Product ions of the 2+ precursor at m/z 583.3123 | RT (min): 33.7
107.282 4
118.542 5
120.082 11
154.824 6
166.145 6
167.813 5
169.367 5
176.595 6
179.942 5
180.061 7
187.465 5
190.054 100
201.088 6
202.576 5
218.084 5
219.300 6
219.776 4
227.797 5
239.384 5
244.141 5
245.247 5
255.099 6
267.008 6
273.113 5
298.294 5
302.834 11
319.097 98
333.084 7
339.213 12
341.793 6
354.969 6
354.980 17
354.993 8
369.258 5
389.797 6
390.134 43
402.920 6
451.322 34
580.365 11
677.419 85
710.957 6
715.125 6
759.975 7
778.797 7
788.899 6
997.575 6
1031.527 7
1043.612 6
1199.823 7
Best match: (+42.01)-M(+15.99)EAVPEK(+304.21) [0.99]
Mods: acetylation on the N-terminus, oxidation on M1 and a TMTpro tag on K7
Formula: C44[13C]7H85N9[15N]2O17S
Calculated mass: 1164.6021 Da
Precursor error: +6.8 ppm
Explained intensity: 59%
Backbone bonds with an ion: 6 of 6
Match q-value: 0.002
Source protein: Large ribosomal subunit protein uL30 (Rpl7, P14148)
Observed mass: 1164.610 Da
Order not shown by the fragments: none
Peak labels: 190.054 b1, 319.097 b2, 677.419 y3, 390.134 b3, 451.322 y1, 580.365 y2, 201.088 int(EA), 255.099 b2-CH4SO

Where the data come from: Sample species: Mus musculus. The enzyme used for digestion was trypsin. How were the spectra acquired? On Q Exactive HF, using HCD.